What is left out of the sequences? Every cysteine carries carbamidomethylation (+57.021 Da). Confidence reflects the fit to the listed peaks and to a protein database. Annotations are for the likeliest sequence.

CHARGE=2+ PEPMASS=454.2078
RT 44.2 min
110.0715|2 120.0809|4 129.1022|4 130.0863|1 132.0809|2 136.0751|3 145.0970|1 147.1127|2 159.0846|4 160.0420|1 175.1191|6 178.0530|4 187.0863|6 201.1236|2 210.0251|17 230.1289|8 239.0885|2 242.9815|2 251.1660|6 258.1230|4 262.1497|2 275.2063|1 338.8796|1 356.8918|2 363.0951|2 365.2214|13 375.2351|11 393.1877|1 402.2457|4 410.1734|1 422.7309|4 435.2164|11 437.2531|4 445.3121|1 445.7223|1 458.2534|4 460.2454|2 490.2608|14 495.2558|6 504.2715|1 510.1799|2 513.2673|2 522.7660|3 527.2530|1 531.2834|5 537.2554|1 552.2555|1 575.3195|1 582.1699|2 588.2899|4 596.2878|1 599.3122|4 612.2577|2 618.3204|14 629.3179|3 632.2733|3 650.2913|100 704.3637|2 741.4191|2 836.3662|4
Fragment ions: 175.1191 y1 +R | 375.2351 y3 +SI | 490.2608 y4 +D | 650.2913 y5 +C | 836.3662 y6 +W | 258.1230 b2 +AW | 410.1734 y6-NH3++ | 230.1289 a2 | 201.1236 int SI | 363.0951 int CDS
Top candidate: AWCDSIR - 0.99
Modifications: only the fixed ones | Bonds covered: 5 of 6 | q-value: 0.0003 | Protein match: Phosphodiesterase (CHLRE_13g603000v5, A0A2K3D180) | Position in protein: 103-109 | Taxon: Chlamydomonas reinhardtii | Measured neutral mass: 906.401 Da

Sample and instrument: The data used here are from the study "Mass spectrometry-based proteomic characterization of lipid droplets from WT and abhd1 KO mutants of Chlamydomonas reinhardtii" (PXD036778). The sample originates from Chlamydomonas reinhardtii. Experimental condition: material: isolated lipid droplets; treatment: nitrogen starvation; genotype: abhd1-2 knockout. Protease used: trypsin. Instrument: Q Exactive HF.